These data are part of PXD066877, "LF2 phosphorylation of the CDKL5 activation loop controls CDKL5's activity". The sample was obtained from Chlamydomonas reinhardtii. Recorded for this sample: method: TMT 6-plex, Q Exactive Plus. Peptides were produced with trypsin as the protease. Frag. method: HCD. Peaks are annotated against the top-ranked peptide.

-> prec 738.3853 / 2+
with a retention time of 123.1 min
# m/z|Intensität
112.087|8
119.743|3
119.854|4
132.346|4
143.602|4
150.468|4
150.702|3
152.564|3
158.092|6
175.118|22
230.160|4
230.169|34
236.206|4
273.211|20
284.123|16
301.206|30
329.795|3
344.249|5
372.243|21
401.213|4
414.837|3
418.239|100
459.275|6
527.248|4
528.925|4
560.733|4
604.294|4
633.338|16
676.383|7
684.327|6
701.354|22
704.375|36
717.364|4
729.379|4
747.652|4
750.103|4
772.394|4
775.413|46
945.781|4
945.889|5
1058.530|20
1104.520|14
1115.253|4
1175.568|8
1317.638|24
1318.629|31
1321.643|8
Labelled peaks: y1 +R (175.12), y4 +SGV (418.24), y7 +PAD (701.35), y8 +A (772.39), y12 (1104.52), y13 +A (1175.57), b1 +(tmt)-A (301.21), b2 +A (372.24), b3 +S (459.28), b5 +SS (633.34), b6 +A (704.38), b7 +A (775.41), b10 +PAD (1058.53), y1-NH3 (158.09), y4-NH3 (401.21), y7-NH3 (684.33), a1 (273.21), a2 (344.25), a6 (676.38), precursor-H2O++ (729.38), int. PAD (284.12), imm R-NH3 (112.09), intact tag (230.17)
Assignment: (tmt)-AASSSAAPADSGVR
How sure: confident
Elemental formula: C57[13C]4H103N18[15N]O23; Monoisotopic mass: 1474.7579 Da; Share of listed intensity explained: 76%; Bond coverage: 8 of 13